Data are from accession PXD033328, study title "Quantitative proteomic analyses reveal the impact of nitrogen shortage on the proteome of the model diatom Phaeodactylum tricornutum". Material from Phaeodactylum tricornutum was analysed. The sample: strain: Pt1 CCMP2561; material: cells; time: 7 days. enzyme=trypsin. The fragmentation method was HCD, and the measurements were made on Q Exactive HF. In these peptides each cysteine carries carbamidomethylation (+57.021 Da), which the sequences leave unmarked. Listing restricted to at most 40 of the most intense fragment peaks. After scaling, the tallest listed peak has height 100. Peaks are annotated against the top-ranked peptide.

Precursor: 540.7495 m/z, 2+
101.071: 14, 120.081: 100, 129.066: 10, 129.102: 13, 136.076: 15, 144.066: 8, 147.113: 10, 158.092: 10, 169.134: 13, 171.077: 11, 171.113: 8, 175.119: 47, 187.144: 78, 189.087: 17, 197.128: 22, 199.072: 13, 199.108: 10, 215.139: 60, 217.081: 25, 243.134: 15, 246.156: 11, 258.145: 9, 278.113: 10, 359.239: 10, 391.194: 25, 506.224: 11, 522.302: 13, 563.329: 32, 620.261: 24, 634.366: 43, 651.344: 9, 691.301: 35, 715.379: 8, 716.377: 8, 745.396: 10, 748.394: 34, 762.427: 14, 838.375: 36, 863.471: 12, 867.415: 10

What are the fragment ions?
y1 +R 175.12, y3 +SE 391.19, y4 +D 506.22, y5 +N 620.26, y6 +A 691.30, y7 +F 838.38, b2 +EL 243.13, y1-17 158.09, a2 215.14, internal-SE-28 189.09, internal-SE-18 199.07, internal-SE 217.08, imm. F 120.08

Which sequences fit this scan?
ELFANDSER [confident, 99%]